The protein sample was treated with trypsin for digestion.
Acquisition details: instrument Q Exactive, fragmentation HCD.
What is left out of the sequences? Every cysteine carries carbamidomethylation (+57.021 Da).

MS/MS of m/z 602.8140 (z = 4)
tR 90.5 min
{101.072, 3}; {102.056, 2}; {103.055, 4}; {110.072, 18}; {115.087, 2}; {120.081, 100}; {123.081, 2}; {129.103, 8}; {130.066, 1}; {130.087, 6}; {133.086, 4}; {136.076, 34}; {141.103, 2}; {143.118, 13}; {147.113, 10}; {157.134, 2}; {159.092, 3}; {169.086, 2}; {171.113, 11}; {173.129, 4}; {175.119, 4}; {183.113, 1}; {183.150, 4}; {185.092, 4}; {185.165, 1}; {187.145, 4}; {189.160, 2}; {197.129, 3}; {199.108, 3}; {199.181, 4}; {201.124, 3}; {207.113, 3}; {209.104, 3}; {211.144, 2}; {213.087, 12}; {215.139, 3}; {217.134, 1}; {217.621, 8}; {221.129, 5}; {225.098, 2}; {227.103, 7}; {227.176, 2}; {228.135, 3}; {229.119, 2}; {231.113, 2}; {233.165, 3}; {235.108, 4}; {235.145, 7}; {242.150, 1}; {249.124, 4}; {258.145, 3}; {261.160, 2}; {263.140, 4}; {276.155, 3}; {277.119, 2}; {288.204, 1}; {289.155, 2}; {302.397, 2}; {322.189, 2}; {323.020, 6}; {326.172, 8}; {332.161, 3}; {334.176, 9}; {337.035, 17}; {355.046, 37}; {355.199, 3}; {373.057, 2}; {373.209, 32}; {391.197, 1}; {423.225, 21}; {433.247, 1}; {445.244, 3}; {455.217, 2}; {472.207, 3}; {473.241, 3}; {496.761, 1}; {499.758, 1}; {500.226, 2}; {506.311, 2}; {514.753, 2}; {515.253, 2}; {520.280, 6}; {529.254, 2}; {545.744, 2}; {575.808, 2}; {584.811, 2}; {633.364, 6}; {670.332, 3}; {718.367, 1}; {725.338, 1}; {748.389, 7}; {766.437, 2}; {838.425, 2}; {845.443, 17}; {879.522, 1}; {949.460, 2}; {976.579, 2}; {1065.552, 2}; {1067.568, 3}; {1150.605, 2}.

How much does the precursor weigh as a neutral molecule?
Neutral mass = 4 × (m/z − 1.00728) = 2407.227 Da.

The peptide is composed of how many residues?
The peptide is 21 residues long.

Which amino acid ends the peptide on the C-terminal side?
That is lysine (K).

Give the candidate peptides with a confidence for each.
1. VAYVQLAHGQTFTFPDLFPEK, probability 0.99

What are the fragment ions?
imm Q	101.072
imm E	102.056
imm H	110.072
imm F	120.081
y1-H2O	129.103
y1-NH3	130.087
imm Y	136.076
a2	143.118
y1	147.113
b2	171.113
int. PD-CO	185.092
int. PE-CO	199.108
int. DL-CO	201.124
int. AY-CO	207.113
int. AH	209.104
int. PD	213.087
int. TF-CO	221.129
int. PE	227.103
int. VQ	228.135
int. DL	229.119
int. TF-H2O	231.113
int. LF-CO	233.165
int. AY	235.108
int. YV-CO	235.145
int. QL	242.150
int. TF	249.124
y2-H2O	258.145
int. LF	261.160
int. YV	263.140
y2	276.155
int. LAH	322.189
int. PDL	326.172
b3	334.176
y3-H2O	355.199
y3	373.209
int. YVQ	391.197
y7^2+	423.225
b4	433.247
int. FPDL	473.241
y8^2+	496.761
y4	520.280
b11-H2O^2+	575.808
b11^2+	584.811
y5	633.364
y6	748.389
y7	845.443
b10	1067.568
b11-H2O	1150.605
Likely co-fragmented peptide: HSQFIGYPITLYLEK [z=3] - b2 225.098, b4 500.226, b6 670.332, y6 766.437, y7 879.522, y8 976.579